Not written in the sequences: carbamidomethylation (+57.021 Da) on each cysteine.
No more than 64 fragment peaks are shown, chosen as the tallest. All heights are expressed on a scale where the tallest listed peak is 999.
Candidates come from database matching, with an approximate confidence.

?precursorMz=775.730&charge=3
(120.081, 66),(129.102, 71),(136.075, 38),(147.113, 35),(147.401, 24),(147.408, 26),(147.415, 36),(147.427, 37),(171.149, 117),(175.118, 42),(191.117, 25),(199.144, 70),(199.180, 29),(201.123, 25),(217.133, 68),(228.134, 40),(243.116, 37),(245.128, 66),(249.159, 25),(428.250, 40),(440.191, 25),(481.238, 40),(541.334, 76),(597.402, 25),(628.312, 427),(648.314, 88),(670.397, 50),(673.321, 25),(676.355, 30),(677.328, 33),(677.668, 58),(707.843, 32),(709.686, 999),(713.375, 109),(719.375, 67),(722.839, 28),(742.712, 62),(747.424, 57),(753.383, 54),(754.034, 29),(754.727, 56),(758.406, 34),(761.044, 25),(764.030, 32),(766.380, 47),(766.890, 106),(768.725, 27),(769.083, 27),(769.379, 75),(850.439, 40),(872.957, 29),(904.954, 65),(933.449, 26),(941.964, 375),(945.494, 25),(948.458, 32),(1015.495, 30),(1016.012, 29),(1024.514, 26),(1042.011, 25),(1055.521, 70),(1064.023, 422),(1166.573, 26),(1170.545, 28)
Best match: VVPFPSIKNESNYHPFFFR [good, 90%]
PTMs: none; Calculated mass: 2324.1742 Da; Explained intensity: 49%; Bonds covered: 7 of 18
Fragment ions: 709.686 = y17+++; 1064.023 = y17++; 941.964 = y15++; 171.149 = a2; 713.375 = y5; 199.144 = b2; 120.081 = immonium F; 742.712 = y18+++; 175.118 = y1; 850.439 = y6; 136.075 = immonium Y; 1015.495 = y16++; 933.449 = y15-NH3++

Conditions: The sample: run type: standard. Ions fragmented via HCD. The peptides are synthetic standards.